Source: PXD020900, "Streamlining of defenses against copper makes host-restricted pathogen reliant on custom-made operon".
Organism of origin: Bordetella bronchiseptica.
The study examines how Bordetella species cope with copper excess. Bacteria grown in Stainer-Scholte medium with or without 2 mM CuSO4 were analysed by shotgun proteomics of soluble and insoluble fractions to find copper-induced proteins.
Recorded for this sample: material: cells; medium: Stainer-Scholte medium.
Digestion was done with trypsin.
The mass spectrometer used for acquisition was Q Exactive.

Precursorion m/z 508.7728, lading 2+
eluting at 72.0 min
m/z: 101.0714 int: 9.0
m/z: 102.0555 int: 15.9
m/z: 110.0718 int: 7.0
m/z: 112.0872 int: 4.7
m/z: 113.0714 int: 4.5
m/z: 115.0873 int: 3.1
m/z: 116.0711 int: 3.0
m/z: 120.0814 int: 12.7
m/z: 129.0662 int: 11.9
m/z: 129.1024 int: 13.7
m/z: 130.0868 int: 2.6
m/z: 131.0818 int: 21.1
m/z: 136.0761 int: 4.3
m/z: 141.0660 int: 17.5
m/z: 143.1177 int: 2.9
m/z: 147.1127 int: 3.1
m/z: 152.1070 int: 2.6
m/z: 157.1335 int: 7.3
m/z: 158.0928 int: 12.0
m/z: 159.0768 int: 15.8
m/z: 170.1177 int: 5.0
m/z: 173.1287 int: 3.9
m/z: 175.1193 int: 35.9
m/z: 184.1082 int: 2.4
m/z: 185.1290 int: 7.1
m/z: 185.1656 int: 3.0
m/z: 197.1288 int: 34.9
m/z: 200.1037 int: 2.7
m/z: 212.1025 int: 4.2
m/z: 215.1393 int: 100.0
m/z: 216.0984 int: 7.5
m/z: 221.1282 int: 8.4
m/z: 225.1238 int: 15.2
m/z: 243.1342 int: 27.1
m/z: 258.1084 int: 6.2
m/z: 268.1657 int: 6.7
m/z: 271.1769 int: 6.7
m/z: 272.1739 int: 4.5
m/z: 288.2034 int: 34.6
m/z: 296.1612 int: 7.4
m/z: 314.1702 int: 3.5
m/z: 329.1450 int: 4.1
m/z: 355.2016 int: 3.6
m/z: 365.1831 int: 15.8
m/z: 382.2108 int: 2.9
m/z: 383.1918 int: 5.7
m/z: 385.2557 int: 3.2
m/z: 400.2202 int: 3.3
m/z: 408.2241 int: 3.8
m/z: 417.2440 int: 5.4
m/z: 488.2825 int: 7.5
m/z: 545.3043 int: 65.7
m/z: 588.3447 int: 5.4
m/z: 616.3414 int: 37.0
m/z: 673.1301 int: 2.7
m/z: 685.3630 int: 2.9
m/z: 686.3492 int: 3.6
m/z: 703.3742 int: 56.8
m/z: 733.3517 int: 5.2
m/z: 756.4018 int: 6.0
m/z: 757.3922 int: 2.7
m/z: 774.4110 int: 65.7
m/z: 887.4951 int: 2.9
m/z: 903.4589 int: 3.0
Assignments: int. AG-CO = 101.0714; a1+ = 102.0555; imm. R-NH3 = 112.0872; int. AG = 129.0662; int. AS-CO = 131.0818; int. AS-H2O = 141.0660; int. LA-CO = 157.1335; y1-NH3+ = 158.0928; int. AS = 159.0768; y1+ = 175.1193; int. LA = 185.1290; int. AGA = 200.1037; a2+ = 215.1393; int. SAG = 216.0984; b2-H2O+ = 225.1238; b2+ = 243.1342; int. GAE = 258.1084; y2-NH3+ = 271.1769; y2+ = 288.2034; b3-H2O+ = 296.1612; b3+ = 314.1702; int. AGAE = 329.1450; b4-H2O+ = 383.1918; y3-NH3+ = 400.2202; y3+ = 417.2440; y4+ = 488.2825; y5+ = 545.3043; y6+ = 616.3414; y7-H2O+ = 685.3630; y7-NH3+ = 686.3492; y7+ = 703.3742; y8-H2O+ = 756.4018; y8+ = 774.4110; y9+ = 887.4951
Possible sequences:
- ELASAGAEIR (very high)
Theoretical neutral mass: 1015.5298 Da
Precursor error: +1.2 ppm
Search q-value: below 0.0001
Source protein: Phosphoenolpyruvate synthase (ppsA, A0ABR4RGW5)
Protein positions: 77-86
Observed mass: 1015.531 Da